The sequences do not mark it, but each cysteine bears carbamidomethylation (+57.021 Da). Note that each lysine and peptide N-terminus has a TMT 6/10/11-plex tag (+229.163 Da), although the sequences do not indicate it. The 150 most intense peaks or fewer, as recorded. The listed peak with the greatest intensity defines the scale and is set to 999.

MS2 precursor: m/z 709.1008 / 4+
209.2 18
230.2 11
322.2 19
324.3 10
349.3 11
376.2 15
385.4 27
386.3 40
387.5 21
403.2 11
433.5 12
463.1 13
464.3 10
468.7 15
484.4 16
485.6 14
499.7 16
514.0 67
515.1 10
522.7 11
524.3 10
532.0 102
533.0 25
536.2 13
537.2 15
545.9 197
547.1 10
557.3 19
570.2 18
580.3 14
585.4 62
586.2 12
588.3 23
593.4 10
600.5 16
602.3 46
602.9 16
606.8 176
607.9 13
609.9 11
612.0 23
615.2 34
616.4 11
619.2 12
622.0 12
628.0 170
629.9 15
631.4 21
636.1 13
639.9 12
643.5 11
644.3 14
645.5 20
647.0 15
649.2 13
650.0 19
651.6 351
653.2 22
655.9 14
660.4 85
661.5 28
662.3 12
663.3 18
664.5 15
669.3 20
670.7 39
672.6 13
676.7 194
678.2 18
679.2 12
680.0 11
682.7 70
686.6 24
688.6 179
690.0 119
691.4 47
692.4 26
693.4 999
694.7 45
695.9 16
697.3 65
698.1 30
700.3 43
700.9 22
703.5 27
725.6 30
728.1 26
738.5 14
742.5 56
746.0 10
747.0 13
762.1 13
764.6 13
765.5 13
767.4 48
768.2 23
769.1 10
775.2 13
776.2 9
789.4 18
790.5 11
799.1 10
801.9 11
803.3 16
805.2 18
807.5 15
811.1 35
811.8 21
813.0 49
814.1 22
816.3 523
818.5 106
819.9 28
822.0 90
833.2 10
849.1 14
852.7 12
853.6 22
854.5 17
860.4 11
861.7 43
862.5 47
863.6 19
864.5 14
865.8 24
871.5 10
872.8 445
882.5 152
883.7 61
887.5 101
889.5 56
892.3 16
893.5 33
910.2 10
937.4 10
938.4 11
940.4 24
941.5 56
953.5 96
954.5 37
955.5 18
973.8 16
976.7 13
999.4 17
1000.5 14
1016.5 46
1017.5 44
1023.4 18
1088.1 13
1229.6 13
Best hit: FM(+15.99)QDDAHIFVRPDQVEQEIDR (prob. 0.99)
Chemical formula: C120[13C]4H190N33[15N]O40S
Calculated monoisotopic mass: 2832.3704 Da
Mass error: +1.3 ppm
Explained intensity: 35%
Backbone bonds with an ion: 9 of 20
Assignments:
| m/z | ion |
|---|---|
| 545.9 | b7++ |
| 628.0 | y15+++ |
| 651.6 | y16+++ |
| 660.4 | y5 |
| 661.5 | y5 13C |
| 690.0 | y17+++ |
| 742.5 | y12++ |
| 767.4 | b4 |
| 768.2 | b4 13C |
| 816.3 | y13++ |
| 872.8 | y14++ |
| 882.5 | b5 |
| 887.5 | b20+++ |
| 953.5 | b6 |
| 954.5 | b6 13C |
| 1016.5 | y8 |

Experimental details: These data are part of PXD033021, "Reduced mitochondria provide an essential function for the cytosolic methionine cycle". Sample organism: Paratrimastix pyriformis. Sample conditions: material: cells; tmt channels: differential centrifugation subcellular fractions (LOPIT). Enzymatic digestion was performed using trypsin. Spectra were recorded on Orbitrap Fusion using CID fragmentation. Expect fragment mass errors of up to 0.5 m/z.